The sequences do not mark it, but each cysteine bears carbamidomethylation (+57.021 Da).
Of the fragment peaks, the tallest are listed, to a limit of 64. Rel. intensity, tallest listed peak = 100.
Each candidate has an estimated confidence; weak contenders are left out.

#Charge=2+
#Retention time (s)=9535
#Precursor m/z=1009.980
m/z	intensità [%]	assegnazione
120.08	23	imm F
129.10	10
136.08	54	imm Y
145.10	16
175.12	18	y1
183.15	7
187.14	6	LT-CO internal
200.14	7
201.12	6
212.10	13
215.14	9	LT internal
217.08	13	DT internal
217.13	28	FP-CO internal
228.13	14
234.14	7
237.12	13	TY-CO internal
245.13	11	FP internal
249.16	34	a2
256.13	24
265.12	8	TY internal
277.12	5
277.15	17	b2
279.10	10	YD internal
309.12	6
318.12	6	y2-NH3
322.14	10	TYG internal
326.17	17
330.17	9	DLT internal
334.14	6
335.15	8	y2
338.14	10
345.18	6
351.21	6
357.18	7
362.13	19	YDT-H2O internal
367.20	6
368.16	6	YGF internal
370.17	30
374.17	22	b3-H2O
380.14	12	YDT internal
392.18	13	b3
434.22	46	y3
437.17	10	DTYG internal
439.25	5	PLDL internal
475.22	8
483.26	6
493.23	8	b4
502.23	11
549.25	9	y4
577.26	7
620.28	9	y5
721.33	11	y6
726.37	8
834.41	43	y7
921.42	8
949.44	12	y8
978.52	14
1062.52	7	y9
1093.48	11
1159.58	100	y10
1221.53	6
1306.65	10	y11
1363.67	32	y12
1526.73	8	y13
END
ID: LYDTYGFPLDLTADVCR
Probability: 99%
Lower-ranked matches: nothing close
Modified residues: only the fixed ones; Formula: C91H135N21O29S; Calculated monoisotopic mass: 2017.9455 Da; Backbone bonds with an ion: 15 of 16; Protein: Alanine--tRNA ligase (alaS, B4EUV7); Protein positions: 398-414; Organism: Proteus mirabilis; Observed mass: 2017.945 Da

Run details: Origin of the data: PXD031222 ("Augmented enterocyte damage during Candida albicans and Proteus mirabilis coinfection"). The study's record names Candida albicans and Proteus mirabilis HI4320. Recorded for this sample: strain: HI4320; medium: KBM cell culture medium; treatment: none (unconditioned medium); time: 5 h. Proteolysis: trypsin. Spectra from Q Exactive HF.